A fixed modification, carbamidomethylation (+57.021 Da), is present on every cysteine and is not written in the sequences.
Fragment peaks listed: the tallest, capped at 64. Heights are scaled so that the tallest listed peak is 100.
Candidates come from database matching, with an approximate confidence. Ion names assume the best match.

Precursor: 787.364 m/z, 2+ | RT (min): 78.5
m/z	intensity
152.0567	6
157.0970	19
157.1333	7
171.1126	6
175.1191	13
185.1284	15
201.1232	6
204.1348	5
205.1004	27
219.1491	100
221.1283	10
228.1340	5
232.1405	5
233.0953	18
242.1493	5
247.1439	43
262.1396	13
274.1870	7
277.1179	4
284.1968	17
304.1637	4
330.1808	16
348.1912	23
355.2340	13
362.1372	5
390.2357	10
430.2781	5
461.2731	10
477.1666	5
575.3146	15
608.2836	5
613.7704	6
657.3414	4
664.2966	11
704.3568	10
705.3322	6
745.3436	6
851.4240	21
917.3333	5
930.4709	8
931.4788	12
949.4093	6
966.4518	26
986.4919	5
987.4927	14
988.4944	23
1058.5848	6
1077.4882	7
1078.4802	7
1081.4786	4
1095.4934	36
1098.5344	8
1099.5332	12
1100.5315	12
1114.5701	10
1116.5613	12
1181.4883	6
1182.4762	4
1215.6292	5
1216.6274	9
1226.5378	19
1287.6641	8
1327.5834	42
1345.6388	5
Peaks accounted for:
262.1396	y2
390.2357	y3
461.2731	y4
575.3146	y5
704.3568	y6
851.4240	y7
966.4518	y8
1095.4934	y9
1226.5378	y10
613.7704	y10^2+
1327.5834	y11
664.2966	y11^2+
247.1439	b2
348.1912	b3
1077.4882	y9-H2O
330.1808	b3-H2O
219.1491	a2
201.1232	internal VT
205.1004	internal TM-CO
233.0953	internal TM
277.1179	internal FE
362.1372	internal TME
477.1666	internal TMED
Matches:
* FVTMEDFENAKDK	high
Modifications: none
Bonds covered: 10 of 12
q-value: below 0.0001
Source protein: ATP-dependent zinc metalloprotease FtsH (ftsH, Q5LNU8)
Species: Ruegeria pomeroyi
Neutral mass: 1572.713 Da
Order taken from the database: F1-V2, D12-K13

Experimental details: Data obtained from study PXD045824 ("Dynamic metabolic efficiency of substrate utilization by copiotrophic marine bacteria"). The study's record names Alteromonas macleodii and Ruegeria pomeroyi DSS-3. Conditions of this sample: strain: DSS-3; material: cells; medium: glucose + acetate. Digestion: trypsin. Instrument: Orbitrap Fusion.